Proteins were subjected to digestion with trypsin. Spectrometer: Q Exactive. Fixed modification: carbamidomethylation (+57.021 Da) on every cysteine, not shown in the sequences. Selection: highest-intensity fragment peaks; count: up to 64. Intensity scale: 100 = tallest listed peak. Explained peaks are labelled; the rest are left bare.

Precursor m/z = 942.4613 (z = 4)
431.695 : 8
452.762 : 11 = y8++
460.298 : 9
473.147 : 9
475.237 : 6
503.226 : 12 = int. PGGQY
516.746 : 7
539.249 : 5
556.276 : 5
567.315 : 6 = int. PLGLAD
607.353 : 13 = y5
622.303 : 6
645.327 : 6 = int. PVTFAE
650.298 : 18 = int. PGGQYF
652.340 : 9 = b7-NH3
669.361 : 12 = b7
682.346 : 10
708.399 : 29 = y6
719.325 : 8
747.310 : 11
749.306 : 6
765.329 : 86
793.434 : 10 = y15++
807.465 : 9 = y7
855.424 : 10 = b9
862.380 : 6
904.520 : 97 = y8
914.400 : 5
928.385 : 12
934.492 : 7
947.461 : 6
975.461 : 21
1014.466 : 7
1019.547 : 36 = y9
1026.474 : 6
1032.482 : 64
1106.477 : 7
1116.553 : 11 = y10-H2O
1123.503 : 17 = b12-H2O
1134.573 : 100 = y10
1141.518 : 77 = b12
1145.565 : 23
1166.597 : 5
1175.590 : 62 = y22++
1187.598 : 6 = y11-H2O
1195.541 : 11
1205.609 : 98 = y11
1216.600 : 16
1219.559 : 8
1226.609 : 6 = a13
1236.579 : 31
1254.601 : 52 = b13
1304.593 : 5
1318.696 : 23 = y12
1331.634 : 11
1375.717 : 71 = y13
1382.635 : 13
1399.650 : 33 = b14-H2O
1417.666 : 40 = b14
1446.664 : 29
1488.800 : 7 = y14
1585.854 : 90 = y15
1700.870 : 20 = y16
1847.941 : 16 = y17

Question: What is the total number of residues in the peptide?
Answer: Length: 36 residues.

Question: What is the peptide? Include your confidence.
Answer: INGLDGVGEGNDLYPGGQYFDPLGLADDPVTFAELK
Confidence in the match: high, 99%